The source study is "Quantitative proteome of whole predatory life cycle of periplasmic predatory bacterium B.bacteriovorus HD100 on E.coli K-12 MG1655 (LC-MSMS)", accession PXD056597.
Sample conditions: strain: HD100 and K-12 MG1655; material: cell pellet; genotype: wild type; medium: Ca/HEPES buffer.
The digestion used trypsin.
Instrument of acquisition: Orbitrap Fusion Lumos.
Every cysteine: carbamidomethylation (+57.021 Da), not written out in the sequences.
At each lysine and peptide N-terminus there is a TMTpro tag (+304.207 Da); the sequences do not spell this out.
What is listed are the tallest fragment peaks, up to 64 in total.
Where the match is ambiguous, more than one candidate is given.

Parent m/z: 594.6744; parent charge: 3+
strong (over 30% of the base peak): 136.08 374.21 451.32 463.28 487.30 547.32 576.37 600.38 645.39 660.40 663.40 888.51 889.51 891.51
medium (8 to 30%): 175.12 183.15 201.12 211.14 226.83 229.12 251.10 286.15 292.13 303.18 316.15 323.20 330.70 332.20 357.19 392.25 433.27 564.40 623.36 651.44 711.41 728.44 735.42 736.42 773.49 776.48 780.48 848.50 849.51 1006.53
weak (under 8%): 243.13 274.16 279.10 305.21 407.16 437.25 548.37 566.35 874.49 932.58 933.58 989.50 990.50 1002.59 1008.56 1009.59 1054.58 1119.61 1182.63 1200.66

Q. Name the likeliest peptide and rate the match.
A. SALSLDYQLIAGAR 99%

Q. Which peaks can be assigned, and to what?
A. y1 at 175.12 | y3 at 303.18 | y4 at 374.21 | y5 at 487.30 | y6 at 600.38 | y7 at 728.44 | y9 at 1006.53 | y10 at 1119.61 | b1 at 392.25 | b2 at 463.28 | b3 at 576.37 | b4 at 663.40 | b5 at 776.48 | b6 at 891.51 | b7 at 1054.58 | b8 at 1182.63 | y3-NH3 at 286.15 | y4-NH3 at 357.19 | y7-NH3 at 711.41 | y9-NH3 at 989.50 | b4-H2O at 645.39 | a3 at 548.37 | internal LS at 201.12 | internal LD at 229.12 | internal DY-CO at 251.10 | internal DY at 279.10 | internal YQ at 292.13 | internal SLD at 316.15 | internal DYQ at 407.16 | imm Y at 136.08 | cleaved tag at 305.21 | y9-NH3 iso1 at 990.50
Looks chimeric with: QNLLDIESLK/3 at m/z 594.36, with y1 at 451.32 | b2 at 547.32 | y2 at 564.40 | y3 at 651.44 | b3 at 660.40 | b4 at 773.49 | y4 at 780.48 | b5 at 888.51